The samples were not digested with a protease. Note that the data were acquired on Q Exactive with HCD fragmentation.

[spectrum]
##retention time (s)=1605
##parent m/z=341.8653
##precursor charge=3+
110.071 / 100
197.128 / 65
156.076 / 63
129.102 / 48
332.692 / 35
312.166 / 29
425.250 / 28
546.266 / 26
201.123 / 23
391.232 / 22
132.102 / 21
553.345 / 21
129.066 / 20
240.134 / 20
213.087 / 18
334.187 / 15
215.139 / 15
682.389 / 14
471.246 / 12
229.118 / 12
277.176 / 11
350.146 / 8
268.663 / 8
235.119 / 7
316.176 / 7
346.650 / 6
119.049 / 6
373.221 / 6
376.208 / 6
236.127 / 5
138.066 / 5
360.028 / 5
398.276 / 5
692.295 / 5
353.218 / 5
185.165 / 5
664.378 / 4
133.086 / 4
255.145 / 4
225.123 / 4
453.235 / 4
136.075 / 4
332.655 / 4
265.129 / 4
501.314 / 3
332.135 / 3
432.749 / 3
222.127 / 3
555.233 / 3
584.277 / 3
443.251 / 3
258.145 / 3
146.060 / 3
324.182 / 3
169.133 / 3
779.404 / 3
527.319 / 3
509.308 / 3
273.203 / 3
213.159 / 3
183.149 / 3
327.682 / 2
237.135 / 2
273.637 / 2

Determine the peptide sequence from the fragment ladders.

The 3+ precursor at m/z 341.8653 corresponds to a neutral mass of 1022.574 Da.

y ions: C-terminus first, starting mass water plus a proton (19.018):
y1 156.076: +137.058 = H
y2 255.145: +99.069 = V
y3 312.166: +57.021 = G
y4 425.250: +113.084 = L/I
y5 553.345: +128.095 = K
y6 682.389: +129.044 = E
Last y ion to MH+: 341.19 = unidentified residues

The steps fix {341.19}EKLGVH, where a mass stands for residues that they leave open. I and L are not distinguished.

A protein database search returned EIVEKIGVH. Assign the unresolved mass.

341.19 Da is EIV, whose residues add up to 341.195.
Whole peptide: calculated 1022.576 Da, measured 1022.574.

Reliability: 99%
Peaks accounted for: 156.076 (y1), 255.145 (y2), 312.166 (y3), 425.250 (y4), 553.345 (y5), 277.176 (y5^2), 682.389 (y6), 391.232 (y7^2), 471.246 (b4), 138.066 (y1-H2O), 237.135 (y2-H2O), 268.663 (y5-NH3^2), 664.378 (y6-H2O), 332.692 (y6-H2O^2), 225.123 (b2-H2O), 453.235 (b4-H2O), 215.139 (a2), 443.251 (a4), 185.165 (internal IV-CO), 201.123 (internal VE-CO), 213.159 (internal IV), 229.118 (internal VE), 240.134 (internal EK-H2O), 258.145 (internal EK), 398.276 (internal KIGV), 110.071 (immonium H)